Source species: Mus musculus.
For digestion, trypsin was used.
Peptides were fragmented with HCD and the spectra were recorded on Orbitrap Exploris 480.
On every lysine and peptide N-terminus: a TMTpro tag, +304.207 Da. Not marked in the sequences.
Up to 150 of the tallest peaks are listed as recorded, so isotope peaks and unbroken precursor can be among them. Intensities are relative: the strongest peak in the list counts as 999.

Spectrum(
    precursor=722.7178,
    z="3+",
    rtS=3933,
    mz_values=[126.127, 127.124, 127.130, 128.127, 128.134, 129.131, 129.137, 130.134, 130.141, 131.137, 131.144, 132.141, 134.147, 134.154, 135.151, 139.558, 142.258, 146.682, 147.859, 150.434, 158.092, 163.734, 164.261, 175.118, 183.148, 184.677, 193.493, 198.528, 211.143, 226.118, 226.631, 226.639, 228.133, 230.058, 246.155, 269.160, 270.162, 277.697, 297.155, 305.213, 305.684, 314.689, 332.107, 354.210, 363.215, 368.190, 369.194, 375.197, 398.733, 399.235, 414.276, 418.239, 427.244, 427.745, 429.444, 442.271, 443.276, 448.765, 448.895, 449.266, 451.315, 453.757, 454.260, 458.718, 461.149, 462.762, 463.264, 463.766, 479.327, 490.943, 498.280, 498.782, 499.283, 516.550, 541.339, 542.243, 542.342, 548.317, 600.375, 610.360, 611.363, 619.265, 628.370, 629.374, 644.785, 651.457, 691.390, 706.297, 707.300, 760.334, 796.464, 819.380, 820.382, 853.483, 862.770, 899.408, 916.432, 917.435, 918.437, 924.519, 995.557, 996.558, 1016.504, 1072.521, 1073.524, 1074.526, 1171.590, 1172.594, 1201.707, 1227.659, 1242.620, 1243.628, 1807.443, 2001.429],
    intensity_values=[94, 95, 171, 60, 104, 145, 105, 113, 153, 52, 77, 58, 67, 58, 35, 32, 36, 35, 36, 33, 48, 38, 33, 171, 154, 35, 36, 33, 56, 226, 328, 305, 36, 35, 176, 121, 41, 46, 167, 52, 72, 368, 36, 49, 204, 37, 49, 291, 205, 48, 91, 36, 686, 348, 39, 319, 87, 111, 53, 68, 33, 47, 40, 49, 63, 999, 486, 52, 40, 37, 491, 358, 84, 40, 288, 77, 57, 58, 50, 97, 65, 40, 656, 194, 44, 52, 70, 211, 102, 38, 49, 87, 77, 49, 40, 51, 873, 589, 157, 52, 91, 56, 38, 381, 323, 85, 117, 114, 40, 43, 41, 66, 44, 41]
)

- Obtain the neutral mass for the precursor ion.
  Using (m/z − 1.00728) × 3, the mass is 2165.132 Da.

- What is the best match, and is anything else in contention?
  HVSPAGAAVGVPLSEDEAR (prob. 0.99)

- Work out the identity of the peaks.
  y1 175.118 | y2 246.155 | y3 375.197 | y5 619.265 | y6 706.297 | y7 819.380 | y8 916.432 | y8(2+) 458.718 | y10 1072.521 | y11 1171.590 | y12 1242.620 | b1 442.271 | b2 541.339 | b3 628.370 | b3(2+) 314.689 | b4(2+) 363.215 | b5 796.464 | b5(2+) 398.733 | b6 853.483 | b6(2+) 427.244 | b7 924.519 | b7(2+) 462.762 | b8 995.557 | b8(2+) 498.280 | y1-NH3 158.092 | y8-NH3 899.408 | b3-H2O 610.360 | b3-H2O(2+) 305.684 | b4-H2O(2+) 354.210 | b6-H2O(2+) 418.239 | b7-H2O(2+) 453.757 | a1 414.276 | a3 600.375 | int. PL-CO 183.148 | int. PL 211.143 | int. PAG 226.118 | int. AVG 228.133 | int. PAGA 297.155 | int. SED 332.107 | int. PAGAA 368.190 | int. SEDE 461.149 | int. PLSED 542.243 | cleaved tag 305.213 | tag reporter 126.127 | tag reporter 127.124 | tag reporter 127.130 | tag reporter 128.127 | tag reporter 128.134 | tag reporter 129.131 | tag reporter 129.137 | tag reporter 130.134 | tag reporter 130.141 | tag reporter 131.137 | tag reporter 131.144 | tag reporter 132.141 | tag reporter 134.147 | tag reporter 134.154 | tag reporter 135.151 | b5(2+)+i 399.235 | b6(2+)+i 427.745 | b1+i 443.276 | b7-H2O(2+)+i 454.260 | b7(2+)+i 463.264 | b7(2+)+2i 463.766 | b8(2+)+i 498.782 | b8(2+)+2i 499.283 | b2+i 542.342 | b3-H2O+i 611.363 | b3+i 629.374 | y6+i 707.300 | y7+i 820.382 | y8+i 917.435 | y8+2i 918.437 | b8+i 996.558 | y10+i 1073.524 | y10+2i 1074.526 | y11+i 1172.594

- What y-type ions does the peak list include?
  y1, y2, y3, y5, y6, y7, y8, y10, y11 and y12.

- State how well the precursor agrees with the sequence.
  The calculated value is m/z 722.7207, and the resulting error is -4.0 ppm.

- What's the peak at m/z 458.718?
  m/z 458.718 corresponds to y8(2+), i.e. the last 8 residues (PLSEDEAR), charge 2+.

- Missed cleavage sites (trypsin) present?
  Missed cleavages: none.